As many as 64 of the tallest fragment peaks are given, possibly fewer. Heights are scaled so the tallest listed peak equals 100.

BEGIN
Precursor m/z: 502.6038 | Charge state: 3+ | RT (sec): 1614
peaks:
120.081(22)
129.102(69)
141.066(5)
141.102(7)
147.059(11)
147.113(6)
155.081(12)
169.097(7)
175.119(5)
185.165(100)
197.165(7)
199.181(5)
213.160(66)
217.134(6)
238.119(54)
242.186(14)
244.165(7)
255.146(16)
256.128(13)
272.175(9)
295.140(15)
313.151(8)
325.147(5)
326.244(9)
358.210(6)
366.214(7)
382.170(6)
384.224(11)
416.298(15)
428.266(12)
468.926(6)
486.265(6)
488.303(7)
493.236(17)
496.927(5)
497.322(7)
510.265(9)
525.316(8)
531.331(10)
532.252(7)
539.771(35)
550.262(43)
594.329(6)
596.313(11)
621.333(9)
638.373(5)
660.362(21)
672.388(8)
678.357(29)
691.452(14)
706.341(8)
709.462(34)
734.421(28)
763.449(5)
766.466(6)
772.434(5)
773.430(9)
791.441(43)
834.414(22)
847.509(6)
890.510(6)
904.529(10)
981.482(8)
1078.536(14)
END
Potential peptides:
1) KWLPFC[Propionamide]EDLRK	0.60
2) KWLPFC[Propionamide]EDIRK	0.25
Observed mass: 1504.790 Da
Fragment matches, taking the likeliest candidate:
147.113  y1
416.298  y3
660.362  y5
834.414  y6
981.482  y7
1078.536  y8
539.771  y8^2+
596.313  y9^2+
428.266  b3
525.316  b4
672.388  b5
129.102  y1-H2O
497.322  a4
496.927  parent-NH3^3+
120.081  imm. F

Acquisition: Sample: Akkermansia muciniphila ATCC BAA-835. The study examines how the gut bacterium Akkermansia muciniphila MucT adapts at the proteome level to dietary proanthocyanidins, with attention to iron acquisition and xenosiderophore uptake. Cultures were grown in basal medium with cranberry PACs, grape skin PACs, urolithin A or a vehicle control, in triplicate, and harvested after 12 and 21 hours. For digestion, trypsin was used. Setup: Orbitrap Exploris 480, HCD.